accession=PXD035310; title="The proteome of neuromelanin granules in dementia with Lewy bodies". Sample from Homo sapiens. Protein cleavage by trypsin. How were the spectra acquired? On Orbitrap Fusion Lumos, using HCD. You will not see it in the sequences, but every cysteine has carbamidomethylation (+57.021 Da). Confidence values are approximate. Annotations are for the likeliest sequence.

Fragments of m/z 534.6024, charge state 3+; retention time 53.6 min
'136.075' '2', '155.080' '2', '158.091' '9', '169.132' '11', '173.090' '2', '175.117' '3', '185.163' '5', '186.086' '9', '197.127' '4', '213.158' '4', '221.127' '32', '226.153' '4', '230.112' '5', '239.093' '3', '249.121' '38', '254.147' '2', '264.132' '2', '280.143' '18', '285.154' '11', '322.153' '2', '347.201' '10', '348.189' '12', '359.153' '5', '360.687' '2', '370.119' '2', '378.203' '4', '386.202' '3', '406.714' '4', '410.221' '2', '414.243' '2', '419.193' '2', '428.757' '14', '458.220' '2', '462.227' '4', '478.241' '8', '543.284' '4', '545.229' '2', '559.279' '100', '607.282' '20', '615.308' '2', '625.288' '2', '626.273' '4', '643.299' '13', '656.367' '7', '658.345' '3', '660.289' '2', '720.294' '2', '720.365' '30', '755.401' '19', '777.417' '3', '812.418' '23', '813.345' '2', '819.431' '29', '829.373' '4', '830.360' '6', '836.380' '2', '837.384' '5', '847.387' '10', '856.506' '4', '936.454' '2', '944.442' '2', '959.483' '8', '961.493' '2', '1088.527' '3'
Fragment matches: int. GP at 155.080, a2 at 158.091, int. PV-CO at 169.132, int. TA at 173.090, y1 at 175.117, b2 at 186.086, int. PV at 197.127, int. TQ at 230.112, int. GPV at 254.147, y5^2 at 280.143, b3 at 285.154, y3 at 347.201, int. TQE at 359.153, y7^2 at 378.203, b4 at 386.202, y8^2 at 406.714, int. VTQE at 458.220, y4 at 462.227, y5 at 559.279, a6 at 615.308, b6-H2O at 625.288, b6-NH3 at 626.273, b6 at 643.299, y6 at 658.345, y7 at 755.401, y8 at 812.418, b8-H2O at 829.373, b8-NH3 at 830.360, b8 at 847.387, b9 at 944.442, y9 at 959.483, y10 at 1088.527
Assignment: NAVTQEFGPVPDTAR 0.99
Mods: none
Mass error: +0.5 ppm
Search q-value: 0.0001
From protein: Aconitate hydratase, mitochondrial (ACO2, Q99798)
Species: Homo sapiens
Apparently also in the isolation window: TFVLEVM[Oxidation]GR/2 at m/z 534.28, with b2 at 249.121, b3 at 348.189, y4 at 478.241, y5 at 607.282, y6 at 720.365, y7 at 819.431